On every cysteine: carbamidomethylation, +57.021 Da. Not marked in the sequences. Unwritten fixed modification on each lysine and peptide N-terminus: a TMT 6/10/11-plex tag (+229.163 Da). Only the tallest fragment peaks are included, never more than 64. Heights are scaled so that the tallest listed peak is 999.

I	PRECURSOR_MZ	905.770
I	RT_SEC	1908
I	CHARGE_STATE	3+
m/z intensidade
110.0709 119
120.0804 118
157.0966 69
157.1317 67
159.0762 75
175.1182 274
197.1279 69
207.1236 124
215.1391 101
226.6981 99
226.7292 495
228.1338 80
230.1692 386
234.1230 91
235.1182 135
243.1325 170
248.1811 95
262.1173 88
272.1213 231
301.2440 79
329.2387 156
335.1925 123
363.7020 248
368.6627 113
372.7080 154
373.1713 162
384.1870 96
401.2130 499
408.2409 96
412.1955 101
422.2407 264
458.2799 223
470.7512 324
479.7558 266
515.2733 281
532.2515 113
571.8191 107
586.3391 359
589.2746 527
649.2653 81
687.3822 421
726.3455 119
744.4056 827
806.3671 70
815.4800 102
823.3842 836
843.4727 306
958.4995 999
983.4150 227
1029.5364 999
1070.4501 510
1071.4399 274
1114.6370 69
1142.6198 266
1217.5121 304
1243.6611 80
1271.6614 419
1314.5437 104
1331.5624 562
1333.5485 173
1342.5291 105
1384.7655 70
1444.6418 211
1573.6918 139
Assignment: VEQTGVDALEINFSCPHGMPER [near certain]
Modified residues: only the fixed ones; Formula: C113[13C]4H184N31[15N]O38S2; Calculated monoisotopic mass: 2714.2995 Da; Bond coverage: 19 of 21; Neutral mass: 2714.288 Da
Fragment ions: 175.1182 [y1] | 401.2130 [y3] | 532.2515 [y4] | 589.2746 [y5] | 823.3842 [y7] | 412.1955 [y7++] | 983.4150 [y8] | 1070.4501 [y9] | 1217.5121 [y10] | 1331.5624 [y11] | 1444.6418 [y12] | 1573.6918 [y13] | 329.2387 [b1] | 458.2799 [b2] | 586.3391 [b3] | 687.3822 [b4] | 744.4056 [b5] | 843.4727 [b6] | 958.4995 [b7] | 1029.5364 [b8] | 1142.6198 [b9] | 1271.6614 [b10] | 384.1870 [y3-NH3] | 301.2440 [a1] | 815.4800 [a6] | 1114.6370 [a9] | 1243.6611 [a10] | 157.0966 [int GV] | 159.0762 [int TG] | 207.1236 [int PH-CO] | 215.1391 [int LE-CO] | 228.1338 [int IN] | 234.1230 [int NF-CO] | 235.1182 [int PH] | 243.1325 [int LE] | 262.1173 [int NF] | 272.1213 [int GVD] | 373.1713 [int TGVD] | 649.2653 [int PHGMPE] | 110.0709 [imm. H] | 120.0804 [imm. F] | 230.1692 [tag ion] | 1071.4399 [y9 M+1]

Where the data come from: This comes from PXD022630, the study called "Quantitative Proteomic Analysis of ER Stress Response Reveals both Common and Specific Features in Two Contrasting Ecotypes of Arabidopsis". The origin of the sample is Arabidopsis thaliana. Experimental condition: material: whole seedlings. Proteins were subjected to digestion with trypsin. Fragment spectra were generated by HCD and measured on Q Exactive.